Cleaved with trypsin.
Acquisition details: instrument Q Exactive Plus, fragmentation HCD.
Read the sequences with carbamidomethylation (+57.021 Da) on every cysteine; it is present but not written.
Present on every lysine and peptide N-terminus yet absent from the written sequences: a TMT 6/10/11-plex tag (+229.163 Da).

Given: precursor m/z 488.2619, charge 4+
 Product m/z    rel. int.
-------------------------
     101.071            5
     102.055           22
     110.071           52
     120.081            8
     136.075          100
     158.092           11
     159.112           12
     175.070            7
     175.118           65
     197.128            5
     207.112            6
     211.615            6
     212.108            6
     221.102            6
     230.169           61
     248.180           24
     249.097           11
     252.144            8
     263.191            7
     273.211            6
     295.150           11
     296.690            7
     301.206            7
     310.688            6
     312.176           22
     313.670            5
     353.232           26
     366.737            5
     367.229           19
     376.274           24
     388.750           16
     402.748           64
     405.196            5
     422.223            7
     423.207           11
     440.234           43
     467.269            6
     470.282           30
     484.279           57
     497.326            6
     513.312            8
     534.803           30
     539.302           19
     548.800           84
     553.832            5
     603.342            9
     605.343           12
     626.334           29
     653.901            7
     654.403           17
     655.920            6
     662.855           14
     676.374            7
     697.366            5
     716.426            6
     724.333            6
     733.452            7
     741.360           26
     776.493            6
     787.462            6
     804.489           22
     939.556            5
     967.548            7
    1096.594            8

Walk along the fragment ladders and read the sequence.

At charge 4+, a precursor m/z of 488.2619 gives a neutral mass of 1949.018 Da.

Beginning at water plus a proton (19.018), read the y ions from the C-terminus:
y1 175.118: +156.100 = R
y2 312.176: +137.058 = H
y3 440.234: +128.058 = Q
y4 539.302: +99.068 = V
y5 626.334: +87.032 = S
y6 741.360: +115.026 = a gap consistent with D
How far from the last y ion to MH+? 1208.67 = a gap, left open

b series, N-terminal end first, starting from the mass of a proton (1.007):
b 733.452: +732.445 = a gap, left open
b 804.489: +71.037 = A
b 967.548: +163.059 = Y
b 1096.594: +129.046 = E

b 1096.594 plus y 741.360 differs from the neutral mass plus two protons by 113.08 = L/I

From these steps alone: <732.445>AYEL<115.026>SVQHR. L is written for L/I.

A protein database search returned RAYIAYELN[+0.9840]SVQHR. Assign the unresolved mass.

The gap of 732.445 is [+229.1629]-RAYI, calculated 732.449.
The gap of 115.026 is N[+0.9840], calculated 115.027.
Whole peptide: calculated 1949.032 Da, measured 1949.018.

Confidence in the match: high
Fragment assignments: 136.08 (imm(Y)), 548.80 (b7²⁺), 175.12 (y1), 402.75 (b5²⁺), 230.17 (whole tag), 484.28 (b6²⁺), 110.07 (imm(H)), 440.23 (y3), 626.33 (y5), 741.36 (y6), 312.18 (y2), 102.06 (imm(E)), 804.49 (b5), 539.30 (y4), 367.23 (b4²⁺), 662.86 (b9²⁺), 605.34 (b8²⁺), 423.21 (y3-NH3), 158.09 (y1-NH3), 295.15 (y2-NH3), 603.34 (b3-NH3), 1096.59 (b7), 733.45 (b4), 422.22 (y3-H2O), 967.55 (b6), 787.46 (b5-NH3), 776.49 (a5), 212.11 (y3-NH3²⁺), 724.33 (y6-NH3), 716.43 (b4-NH3), 310.69 (b3²⁺), 313.67 (y5²⁺), 939.56 (a6), 697.37 (b10-H2O²⁺), 101.07 (imm(Q))